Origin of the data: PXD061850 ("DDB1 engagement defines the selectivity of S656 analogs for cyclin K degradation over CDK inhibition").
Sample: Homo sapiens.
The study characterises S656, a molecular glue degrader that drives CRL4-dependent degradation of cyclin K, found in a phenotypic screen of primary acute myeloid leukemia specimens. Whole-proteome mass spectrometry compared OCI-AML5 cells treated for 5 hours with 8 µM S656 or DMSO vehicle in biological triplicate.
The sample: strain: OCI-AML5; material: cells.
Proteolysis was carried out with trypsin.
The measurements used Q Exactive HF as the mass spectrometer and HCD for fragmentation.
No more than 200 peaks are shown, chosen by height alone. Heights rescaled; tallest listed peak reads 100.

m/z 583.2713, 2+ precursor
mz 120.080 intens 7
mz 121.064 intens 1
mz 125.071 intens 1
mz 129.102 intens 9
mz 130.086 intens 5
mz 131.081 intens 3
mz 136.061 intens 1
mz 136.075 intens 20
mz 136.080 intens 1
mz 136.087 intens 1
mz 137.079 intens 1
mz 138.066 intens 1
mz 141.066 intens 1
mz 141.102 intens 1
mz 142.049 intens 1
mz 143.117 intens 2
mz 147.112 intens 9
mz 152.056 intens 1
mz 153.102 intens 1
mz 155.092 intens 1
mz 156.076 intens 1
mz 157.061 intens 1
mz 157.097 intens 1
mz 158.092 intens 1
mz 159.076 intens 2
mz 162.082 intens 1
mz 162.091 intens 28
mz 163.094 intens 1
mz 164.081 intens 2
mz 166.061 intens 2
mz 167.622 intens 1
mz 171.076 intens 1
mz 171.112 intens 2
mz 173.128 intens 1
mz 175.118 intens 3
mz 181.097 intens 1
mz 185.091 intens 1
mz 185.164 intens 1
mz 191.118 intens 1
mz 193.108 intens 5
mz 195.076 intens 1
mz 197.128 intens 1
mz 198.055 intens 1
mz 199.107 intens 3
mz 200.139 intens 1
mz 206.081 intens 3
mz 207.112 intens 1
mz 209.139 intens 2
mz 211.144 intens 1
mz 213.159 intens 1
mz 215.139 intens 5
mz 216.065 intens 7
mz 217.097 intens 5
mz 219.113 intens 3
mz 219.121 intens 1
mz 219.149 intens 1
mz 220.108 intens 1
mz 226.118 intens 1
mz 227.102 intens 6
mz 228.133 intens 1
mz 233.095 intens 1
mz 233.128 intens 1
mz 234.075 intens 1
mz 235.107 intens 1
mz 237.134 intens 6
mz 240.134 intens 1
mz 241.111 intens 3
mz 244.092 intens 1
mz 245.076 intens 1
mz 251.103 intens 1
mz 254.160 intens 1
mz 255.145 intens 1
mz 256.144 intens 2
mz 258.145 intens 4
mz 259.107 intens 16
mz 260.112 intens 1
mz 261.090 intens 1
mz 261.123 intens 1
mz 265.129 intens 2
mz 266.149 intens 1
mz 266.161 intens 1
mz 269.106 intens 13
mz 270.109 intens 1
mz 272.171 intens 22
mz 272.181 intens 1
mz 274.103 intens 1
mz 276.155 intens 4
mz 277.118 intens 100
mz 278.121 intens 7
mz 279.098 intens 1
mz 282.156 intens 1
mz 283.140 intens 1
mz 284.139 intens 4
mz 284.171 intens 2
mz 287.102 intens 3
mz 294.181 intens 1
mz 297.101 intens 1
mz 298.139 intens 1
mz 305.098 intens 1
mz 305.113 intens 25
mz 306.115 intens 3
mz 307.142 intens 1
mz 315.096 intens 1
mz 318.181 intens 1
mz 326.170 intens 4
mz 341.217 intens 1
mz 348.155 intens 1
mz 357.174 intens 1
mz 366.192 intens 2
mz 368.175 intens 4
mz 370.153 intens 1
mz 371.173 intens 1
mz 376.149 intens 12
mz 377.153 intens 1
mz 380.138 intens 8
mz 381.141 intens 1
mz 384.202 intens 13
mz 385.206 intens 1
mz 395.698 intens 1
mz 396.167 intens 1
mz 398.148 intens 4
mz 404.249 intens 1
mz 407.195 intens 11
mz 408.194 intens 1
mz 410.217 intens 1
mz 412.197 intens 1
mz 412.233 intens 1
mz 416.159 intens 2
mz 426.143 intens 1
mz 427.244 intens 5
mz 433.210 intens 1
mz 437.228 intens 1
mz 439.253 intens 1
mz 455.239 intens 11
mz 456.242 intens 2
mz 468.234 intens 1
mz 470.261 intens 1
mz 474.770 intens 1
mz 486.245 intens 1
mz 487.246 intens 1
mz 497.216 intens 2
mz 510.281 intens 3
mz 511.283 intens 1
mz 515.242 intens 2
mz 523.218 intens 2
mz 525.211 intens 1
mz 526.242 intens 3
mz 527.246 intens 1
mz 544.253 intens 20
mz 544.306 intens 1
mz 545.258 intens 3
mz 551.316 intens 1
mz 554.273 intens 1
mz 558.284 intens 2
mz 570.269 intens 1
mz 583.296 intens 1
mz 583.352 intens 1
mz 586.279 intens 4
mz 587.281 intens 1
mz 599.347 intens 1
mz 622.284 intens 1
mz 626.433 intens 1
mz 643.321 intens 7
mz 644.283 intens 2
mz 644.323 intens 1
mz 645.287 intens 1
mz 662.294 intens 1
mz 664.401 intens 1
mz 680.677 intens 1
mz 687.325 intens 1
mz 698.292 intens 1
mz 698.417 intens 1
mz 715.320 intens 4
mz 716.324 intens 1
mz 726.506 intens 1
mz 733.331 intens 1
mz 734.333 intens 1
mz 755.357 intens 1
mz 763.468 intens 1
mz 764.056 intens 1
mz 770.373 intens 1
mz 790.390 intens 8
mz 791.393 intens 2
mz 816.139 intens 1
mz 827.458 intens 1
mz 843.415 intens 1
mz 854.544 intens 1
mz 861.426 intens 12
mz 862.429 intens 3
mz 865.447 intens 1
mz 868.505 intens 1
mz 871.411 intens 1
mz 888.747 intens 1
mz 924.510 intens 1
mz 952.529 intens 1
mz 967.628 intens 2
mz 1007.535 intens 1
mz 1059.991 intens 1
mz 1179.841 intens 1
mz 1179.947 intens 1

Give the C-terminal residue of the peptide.
Residue: lysine (K).

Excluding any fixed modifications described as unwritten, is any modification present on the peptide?
Yes. The peptide carries the following: an acetaldehyde adduct on the N-terminus.

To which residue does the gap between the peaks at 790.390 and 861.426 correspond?
The residue matching the gap of 71.036 is alanine (A), residue mass 71.037.

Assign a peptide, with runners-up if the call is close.
[+26.0157]-DYAFVHMEK
Probability correct: 0.85
Alternative assignments: something unlisted [0.15]

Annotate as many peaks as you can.
120.080 is imm(F); 129.102 is y1-H2O; 130.086 is y1-NH3; 136.075 is imm(Y); 137.079 is imm(Y) iso1; 142.049 is b1; 147.112 is y1; 191.118 is internal AF-CO; 207.112 is internal YA-CO; 209.139 is internal VH-CO; 219.113 is internal AF; 233.095 is internal ME-CO; 235.107 is internal YA; 237.134 is internal VH; 241.111 is internal HM-CO; 258.145 is y2-H2O; 261.090 is internal ME; 269.106 is internal HM; 270.109 is internal HM iso1; 276.155 is y2; 277.118 is a2; 278.121 is a2 iso1; 287.102 is b2-H2O; 305.113 is b2; 306.115 is b2 iso1; 318.181 is internal AFV; 348.155 is a3; 368.175 is internal VHM; 371.173 is b6-H2O 2+; 376.149 is b3; 377.153 is b3 iso1; 380.138 is internal HME-H2O; 381.141 is internal HME-H2O iso1; 384.202 is internal FVH; 385.206 is internal FVH iso1; 395.698 is y6 2+; 398.148 is internal HME; 407.195 is y3; 408.194 is y3 iso1; 455.239 is internal AFVH; 456.242 is internal AFVH iso1; 497.216 is internal VHME; 515.242 is internal FVHM; 523.218 is b4; 526.242 is y4-H2O; 527.246 is y4-H2O iso1; 544.253 is y4; 545.258 is y4 iso1; 622.284 is b5; 643.321 is y5; 644.323 is y5 iso1; 790.390 is y6; 791.393 is y6 iso1; 843.415 is y7-H2O; 861.426 is y7; 862.429 is y7 iso1

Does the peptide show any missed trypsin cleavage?
None.